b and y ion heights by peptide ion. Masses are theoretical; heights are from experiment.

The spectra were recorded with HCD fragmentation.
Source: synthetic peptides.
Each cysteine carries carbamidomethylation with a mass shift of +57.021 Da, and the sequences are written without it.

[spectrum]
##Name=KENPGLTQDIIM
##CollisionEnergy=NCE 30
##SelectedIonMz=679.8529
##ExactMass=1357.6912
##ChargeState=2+
mz,RA,Annotation
150.058,380,y1
258.145,20,b2
263.142,669,y2
370.701,30,b7^2+
372.188,230,b3
492.243,400,b9^2+
526.262,100,b5
548.785,160,b10^2+
605.327,80,b11^2+
639.346,360,b6
740.394,120,b7
868.452,80,b8
983.479,999,b9
987.518,70,y9
1096.563,959,b10
1209.647,110,b11

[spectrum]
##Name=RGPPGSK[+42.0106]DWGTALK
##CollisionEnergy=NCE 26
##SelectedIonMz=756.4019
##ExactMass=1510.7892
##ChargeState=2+
mz,RA,Annotation
147.113,360,y1
260.197,200,y2
331.234,250,y3
489.303,80,y5
540.765,50,b10^2+
591.289,320,b11^2+
626.807,240,b12^2+
675.382,919,y6
837.421,999,b8
1023.501,70,b9
1080.522,70,b10
1181.570,110,b11
1252.607,659,b12
1365.691,440,b13

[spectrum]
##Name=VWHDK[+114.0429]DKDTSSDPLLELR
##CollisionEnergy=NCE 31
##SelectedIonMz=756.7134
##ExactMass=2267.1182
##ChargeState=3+
mz,RA,Annotation
175.119,80,y1
286.155,100,b2
288.203,140,y2
370.737,170,y6^2+
417.246,80,y3
423.214,110,b3
428.250,50,y7^2+
530.330,130,y4
538.241,50,b4
569.767,140,b8^2+
620.291,90,b9^2+
643.414,70,y5
663.807,40,b10^2+
707.323,40,b11^2+
740.466,999,y6
764.837,170,b12^2+
855.493,160,y7
865.950,60,y14^2+
869.905,70,b14^2+
923.463,190,y15^2+
942.525,200,y8
991.993,519,y16^2+
1023.501,40,b7
1029.557,230,y9
1130.605,120,y10
1138.528,50,b8
1245.632,80,y11

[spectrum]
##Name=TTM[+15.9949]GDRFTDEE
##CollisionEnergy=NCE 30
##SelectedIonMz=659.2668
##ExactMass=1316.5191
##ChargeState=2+
mz,RA,Annotation
148.060,699,y1
203.103,659,b2
277.103,160,y2
350.138,50,b3
392.130,130,y3
407.159,20,b4
413.182,40,b7^2+
484.701,160,y8^2+
493.178,70,y4
521.219,230,b9^2+
522.186,20,b5
558.219,110,y9^2+
585.740,180,b10^2+
608.743,200,y10^2+
640.246,50,y5
678.288,130,b6
796.347,150,y6
825.356,170,b7
911.374,100,y7
926.404,240,b8
968.396,999,y8
1041.431,350,b9
1115.431,839,y9
1170.473,220,b10
1216.479,60,y10

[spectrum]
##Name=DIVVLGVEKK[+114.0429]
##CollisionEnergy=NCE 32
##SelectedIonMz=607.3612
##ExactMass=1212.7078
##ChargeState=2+
mz,RA,Annotation
229.118,749,b2
261.156,100,y1
328.187,939,b3
389.251,250,y2
394.237,30,y6^2+
427.255,350,b4
493.306,10,y8^2+
518.293,180,y3
540.339,30,b5
597.361,30,b6
617.362,150,y4
674.383,999,y5
787.467,759,y6
886.536,480,y7
985.604,160,y8

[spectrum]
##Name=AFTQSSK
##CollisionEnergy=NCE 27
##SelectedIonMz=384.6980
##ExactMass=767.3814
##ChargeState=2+
mz,RA,Annotation
147.113,80,y1
219.113,150,b2
234.145,60,y2
275.645,30,y5^2+
321.177,210,y3
349.179,50,y6^2+
449.235,110,y4
550.283,999,y5
697.352,150,y6

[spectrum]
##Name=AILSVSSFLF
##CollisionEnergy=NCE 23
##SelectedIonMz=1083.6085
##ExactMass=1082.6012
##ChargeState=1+
mz,RA,Annotation
279.170,45,y2
298.213,68,b3
385.245,91,b4
484.313,148,b5
571.345,182,b6
600.303,102,y5
658.377,125,b7
699.371,68,y6
786.403,102,y7
805.445,534,b8
899.487,193,y8
918.529,999,b9

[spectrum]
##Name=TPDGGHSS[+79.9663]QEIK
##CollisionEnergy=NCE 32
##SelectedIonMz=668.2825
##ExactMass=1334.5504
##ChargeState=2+
mz,RA,Annotation
147.113,999,y1
199.108,200,b2
260.197,929,y2
314.135,320,b3
389.239,140,y3
511.719,220,y9^2+
517.298,150,y4
538.688,160,b10^2+
565.237,280,b6
569.232,330,y10^2+
617.759,629,y11^2+
1022.430,210,y9
1076.368,350,b10
1137.457,230,y10
1189.452,160,b11